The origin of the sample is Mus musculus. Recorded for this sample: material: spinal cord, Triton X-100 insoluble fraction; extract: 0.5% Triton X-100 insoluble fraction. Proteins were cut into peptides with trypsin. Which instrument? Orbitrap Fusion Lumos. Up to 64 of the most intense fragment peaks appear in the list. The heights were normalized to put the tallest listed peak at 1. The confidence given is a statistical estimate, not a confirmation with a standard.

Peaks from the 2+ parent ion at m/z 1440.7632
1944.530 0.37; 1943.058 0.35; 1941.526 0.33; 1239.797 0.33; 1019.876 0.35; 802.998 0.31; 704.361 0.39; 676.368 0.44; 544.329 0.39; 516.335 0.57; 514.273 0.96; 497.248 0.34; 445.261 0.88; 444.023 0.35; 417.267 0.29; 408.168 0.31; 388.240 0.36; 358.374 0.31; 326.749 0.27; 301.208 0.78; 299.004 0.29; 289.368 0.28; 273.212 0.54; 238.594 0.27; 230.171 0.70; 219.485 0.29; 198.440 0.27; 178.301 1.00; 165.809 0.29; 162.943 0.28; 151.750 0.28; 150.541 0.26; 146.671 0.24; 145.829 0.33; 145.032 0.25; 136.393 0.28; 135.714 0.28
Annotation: 514.273 -> y4 | 445.261 -> b3 | 301.208 -> b1 | 230.171 -> intact tag | 516.335 -> a4 | 273.212 -> a1 | 676.368 -> a5 | 704.361 -> b5 | 544.329 -> b4 | 388.240 -> b2 | 497.248 -> y4-NH3 | 417.267 -> a3
Top hit: (+229.16)-ASGVC(+57.02)IDSESFLTTASIVSVLPQNR (probable, 90%)
PTMs: a TMT 6/10/11-plex tag on the N-terminus and carbamidomethylation on C5
Formula: C121[13C]4H207N32[15N]O42S
Backbone bonds with an ion: 6 of 24
Organism: Mus musculus
Neutral mass: 2879.512 Da